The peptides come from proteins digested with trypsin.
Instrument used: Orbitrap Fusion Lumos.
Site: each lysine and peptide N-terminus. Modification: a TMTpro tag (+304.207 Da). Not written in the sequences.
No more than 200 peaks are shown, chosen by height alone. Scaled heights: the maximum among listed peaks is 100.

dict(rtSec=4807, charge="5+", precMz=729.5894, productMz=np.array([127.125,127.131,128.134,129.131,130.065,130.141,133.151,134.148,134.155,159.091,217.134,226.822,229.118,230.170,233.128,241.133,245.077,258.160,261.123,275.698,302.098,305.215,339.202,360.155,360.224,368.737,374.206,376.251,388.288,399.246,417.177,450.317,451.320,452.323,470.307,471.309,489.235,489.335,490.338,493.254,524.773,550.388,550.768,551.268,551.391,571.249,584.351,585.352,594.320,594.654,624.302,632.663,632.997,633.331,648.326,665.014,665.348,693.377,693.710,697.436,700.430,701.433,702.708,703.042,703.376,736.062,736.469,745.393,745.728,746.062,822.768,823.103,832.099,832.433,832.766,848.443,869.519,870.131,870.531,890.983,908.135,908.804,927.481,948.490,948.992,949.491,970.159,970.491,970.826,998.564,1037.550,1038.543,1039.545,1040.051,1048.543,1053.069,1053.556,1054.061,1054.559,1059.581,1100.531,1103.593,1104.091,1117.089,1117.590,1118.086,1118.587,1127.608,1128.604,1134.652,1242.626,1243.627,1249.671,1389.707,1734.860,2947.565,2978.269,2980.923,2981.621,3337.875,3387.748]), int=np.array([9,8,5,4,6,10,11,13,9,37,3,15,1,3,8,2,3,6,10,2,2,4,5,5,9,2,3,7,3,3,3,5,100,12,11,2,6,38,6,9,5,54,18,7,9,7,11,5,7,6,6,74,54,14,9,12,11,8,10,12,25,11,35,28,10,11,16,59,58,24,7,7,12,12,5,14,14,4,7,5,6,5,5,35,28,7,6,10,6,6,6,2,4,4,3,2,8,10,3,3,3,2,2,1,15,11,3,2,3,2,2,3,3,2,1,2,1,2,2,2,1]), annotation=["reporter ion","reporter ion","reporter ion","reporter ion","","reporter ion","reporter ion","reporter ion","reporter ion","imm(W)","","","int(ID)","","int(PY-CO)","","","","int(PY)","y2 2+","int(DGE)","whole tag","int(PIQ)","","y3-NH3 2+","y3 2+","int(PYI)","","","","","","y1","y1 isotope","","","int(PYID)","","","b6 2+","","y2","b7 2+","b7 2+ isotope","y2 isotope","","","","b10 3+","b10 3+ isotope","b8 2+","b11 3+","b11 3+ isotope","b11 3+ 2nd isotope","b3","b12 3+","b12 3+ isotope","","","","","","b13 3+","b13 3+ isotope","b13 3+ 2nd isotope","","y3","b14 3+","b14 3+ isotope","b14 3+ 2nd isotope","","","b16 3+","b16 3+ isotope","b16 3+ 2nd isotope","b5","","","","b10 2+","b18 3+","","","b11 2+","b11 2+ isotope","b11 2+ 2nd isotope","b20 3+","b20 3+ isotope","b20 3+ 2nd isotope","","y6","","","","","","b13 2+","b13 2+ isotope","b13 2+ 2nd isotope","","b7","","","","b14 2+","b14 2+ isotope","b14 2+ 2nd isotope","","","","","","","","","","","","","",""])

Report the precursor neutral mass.
3642.911 Da. Working: subtract the proton mass 1.00728 from the m/z, then multiply by 5.

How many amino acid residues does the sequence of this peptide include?
23 residues in total.

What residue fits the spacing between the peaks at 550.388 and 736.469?
Difference 186.081, in line with tryptophan (W) (residue mass 186.079).

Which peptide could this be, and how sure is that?
1) NNDTVHDFTKDPIQPYIDGEWVK | almost certain
Probable co-eluting peptide: ALPGGPFDEETALNPVVR, 3+, precursor 729.40. Ions: y4 470.307, b2 489.335, y5 584.351, y6 697.436, b5 700.430, y8 869.519, y9 998.564, b8 1059.581, y10 1127.608, y11 1242.626, y12 1389.707